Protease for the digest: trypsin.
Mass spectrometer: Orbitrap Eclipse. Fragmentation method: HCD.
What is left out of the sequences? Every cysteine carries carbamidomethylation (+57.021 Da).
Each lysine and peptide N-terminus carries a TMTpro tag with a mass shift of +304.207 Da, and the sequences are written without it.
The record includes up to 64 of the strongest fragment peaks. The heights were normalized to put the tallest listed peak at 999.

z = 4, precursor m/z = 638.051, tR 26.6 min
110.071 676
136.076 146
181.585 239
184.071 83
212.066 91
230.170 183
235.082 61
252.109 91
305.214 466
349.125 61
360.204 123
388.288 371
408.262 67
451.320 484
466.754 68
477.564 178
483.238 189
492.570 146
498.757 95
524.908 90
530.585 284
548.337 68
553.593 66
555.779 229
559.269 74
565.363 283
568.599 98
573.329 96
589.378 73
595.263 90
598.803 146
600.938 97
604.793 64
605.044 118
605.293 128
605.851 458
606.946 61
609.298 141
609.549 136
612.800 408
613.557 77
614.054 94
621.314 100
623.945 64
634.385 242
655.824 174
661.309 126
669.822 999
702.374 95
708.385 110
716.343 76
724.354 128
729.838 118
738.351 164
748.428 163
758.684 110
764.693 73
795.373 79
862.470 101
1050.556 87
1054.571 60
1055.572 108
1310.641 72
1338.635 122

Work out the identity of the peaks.
- 451.320: y1
- 565.363: y2
- 360.204: b3 2+
- 498.757: b5 2+
- 555.779: b6 2+
- 612.800: b7 2+
- 1338.635: b8
- 669.822: b8 2+
- 738.351: b9 2+
- 492.570: b9 3+
- 795.373: b10 2+
- 530.585: b10 3+
- 568.599: b11 3+
- 548.337: y2-NH3
- 634.385: y3-H3PO4
- 748.428: y4-H3PO4
- 862.470: y5-H3PO4
- 573.329: b2-NH3
- 702.374: b3-NH3
- 661.309: b8-NH3 2+
- 729.838: b9-NH3 2+
- 1310.641: a8
- 613.557: parent-H3PO4 4+
- 252.109: NH internal
- 110.071: Imm-H
- 136.076: Imm-Y
- 305.214: whole tag

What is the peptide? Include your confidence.
1. REEYNNNNHNNNS[Phospho]NK - 0.99

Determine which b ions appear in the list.
b3, b5, b6, b7, b8, b9, b10 and b11.